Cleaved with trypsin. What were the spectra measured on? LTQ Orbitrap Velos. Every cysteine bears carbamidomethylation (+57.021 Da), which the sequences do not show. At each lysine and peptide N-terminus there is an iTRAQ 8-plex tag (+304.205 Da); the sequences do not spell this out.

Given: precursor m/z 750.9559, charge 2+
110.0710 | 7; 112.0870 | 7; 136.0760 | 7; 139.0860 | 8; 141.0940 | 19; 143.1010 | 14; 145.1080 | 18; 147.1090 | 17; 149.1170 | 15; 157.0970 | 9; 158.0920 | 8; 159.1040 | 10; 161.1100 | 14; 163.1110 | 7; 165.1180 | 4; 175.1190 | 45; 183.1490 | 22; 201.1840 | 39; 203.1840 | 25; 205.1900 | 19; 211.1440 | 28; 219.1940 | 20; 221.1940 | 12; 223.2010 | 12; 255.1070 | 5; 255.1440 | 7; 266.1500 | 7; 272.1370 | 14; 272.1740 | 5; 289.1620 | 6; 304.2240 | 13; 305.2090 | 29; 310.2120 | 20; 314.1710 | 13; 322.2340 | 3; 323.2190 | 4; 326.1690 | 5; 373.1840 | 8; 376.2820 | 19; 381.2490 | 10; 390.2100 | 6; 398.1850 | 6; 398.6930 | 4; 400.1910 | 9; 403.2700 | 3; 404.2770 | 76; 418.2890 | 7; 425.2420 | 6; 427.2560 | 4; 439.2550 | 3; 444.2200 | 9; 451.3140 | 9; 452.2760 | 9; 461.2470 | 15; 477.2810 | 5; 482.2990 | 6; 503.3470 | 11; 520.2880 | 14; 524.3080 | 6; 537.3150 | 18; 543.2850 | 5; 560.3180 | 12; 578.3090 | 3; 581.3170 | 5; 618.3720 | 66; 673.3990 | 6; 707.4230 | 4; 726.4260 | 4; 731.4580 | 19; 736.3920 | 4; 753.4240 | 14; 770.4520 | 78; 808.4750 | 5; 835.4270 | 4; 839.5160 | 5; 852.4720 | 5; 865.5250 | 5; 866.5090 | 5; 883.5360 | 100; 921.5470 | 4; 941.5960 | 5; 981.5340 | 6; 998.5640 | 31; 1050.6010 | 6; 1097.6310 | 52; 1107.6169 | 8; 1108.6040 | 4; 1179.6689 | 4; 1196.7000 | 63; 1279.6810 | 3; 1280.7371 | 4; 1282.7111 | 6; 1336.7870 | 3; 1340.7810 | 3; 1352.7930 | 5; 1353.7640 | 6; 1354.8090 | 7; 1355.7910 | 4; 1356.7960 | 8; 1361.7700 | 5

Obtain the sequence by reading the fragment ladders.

Precursor record: m/z 750.9559 | charge 2+ | neutral mass 1499.897 Da.

The y-ion series, read from the C-terminus, with a start of 19.018 (water plus a proton):
y1 175.1190: +156.1012 = R
y2 289.1620: +114.0430 = N
y3 390.2100: +101.0480 = T
y4 461.2470: +71.0370 = A
y5 560.3180: +99.0710 = V
y6 673.3990: +113.0810 = L/I
y7 770.4520: +97.0530 = P
y8 883.5360: +113.0840 = L/I
y9 998.5640: +115.0280 = D
y10 1097.6310: +99.0670 = V
How far from the last y ion to MH+? 403.27 = V with the terminal +304.21

b ions: N-terminus first, starting mass one proton (1.007):
b1 404.2770: +403.2697 = V with the terminal +304.21
b2 503.3470: +99.0700 = V
b3 618.3720: +115.0250 = D
b4 731.4580: +113.0860 = L/I
b6 941.5960: +210.1380 = tentatively L/I + P, order unknown

The peptide assignment is VVDIPIVATNR, for which the calculated mass is 1499.898 Da. The masses do not tell L from I, so that choice is not read from the ladders.

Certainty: 0.99
Labelled peaks:
- 112.09: Imm-R-NH3
- 158.09: y1-NH3
- 175.12: y1
- 183.15: IP-CO internal
- 211.14: IP internal
- 272.14: y2-NH3
- 289.16: y2
- 310.21: PIV internal
- 326.17: DIP internal
- 373.18: y3-NH3
- 376.28: a1
- 381.25: PIVA internal
- 390.21: y3
- 404.28: b1
- 425.24: VDIP internal
- 439.26: DIPI internal
- 444.22: y4-NH3
- 461.25: y4
- 482.30: PIVAT internal
- 503.35: b2
- 543.29: y5-NH3
- 560.32: y5
- 618.37: b3
- 673.40: y6
- 731.46: b4
- 753.42: y7-NH3
- 770.45: y7
- 865.53: y8-H2O
- 866.51: y8-NH3
- 883.54: y8
- 941.60: b6
- 981.53: y9-NH3
- 998.56: y9
- 1097.63: y10